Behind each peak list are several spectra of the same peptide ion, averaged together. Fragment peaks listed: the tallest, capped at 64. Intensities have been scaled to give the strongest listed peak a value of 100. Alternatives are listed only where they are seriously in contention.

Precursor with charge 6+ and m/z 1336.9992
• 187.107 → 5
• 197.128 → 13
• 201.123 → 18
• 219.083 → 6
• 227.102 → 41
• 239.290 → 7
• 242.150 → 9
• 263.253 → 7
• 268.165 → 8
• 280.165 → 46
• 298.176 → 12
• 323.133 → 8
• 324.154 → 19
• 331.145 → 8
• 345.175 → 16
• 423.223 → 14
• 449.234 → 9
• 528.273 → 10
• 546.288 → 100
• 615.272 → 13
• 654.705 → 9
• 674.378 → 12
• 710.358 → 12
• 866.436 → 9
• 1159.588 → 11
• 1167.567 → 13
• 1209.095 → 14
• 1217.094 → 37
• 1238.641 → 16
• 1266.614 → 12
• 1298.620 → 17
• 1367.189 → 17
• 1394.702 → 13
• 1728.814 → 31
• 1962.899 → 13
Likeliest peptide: STSGGTAALGC[Carbamidomethyl]LVKDYFPEPVTVSWNSGALTSGVHTFPAVLQ[Deamidated]SSGLYSLSSVVTVPSSSLGTQTYIC[Carbamidomethyl]NVNHKPSNTK [very low, 30%]; STSGGTAALGC[Carbamidomethyl]LVKDYFPEPVTVSWN[Deamidated]SGALTSGVHTFPAVLQSSGLYSLSSVVTVPSSSLGTQTYIC[Carbamidomethyl]NVNHKPSNTK [very low, 30%]
Same sequence; the site is what is uncertain.
Fragment assignments (first sequence):
y4: 449.234
y5: 546.288
y6: 674.378
y11: 1298.620
y22++: 1217.094
y23++: 1266.614
b17: 1728.814
y3-NH3: 345.175
y5-H2O: 528.273
b8-H2O: 615.272
b23-NH3++: 1167.567
internal VS: 187.107
internal PV: 197.128
internal VT: 201.123
internal PE: 227.102
internal ALG: 242.150
internal PAV: 268.165
internal PVT-H2O: 280.165
internal PVT: 298.176
internal PEP: 324.154
internal LGC[Carbamidomethyl]: 331.145
internal PEPV: 423.223

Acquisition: MS2 fragmentation method: HCD.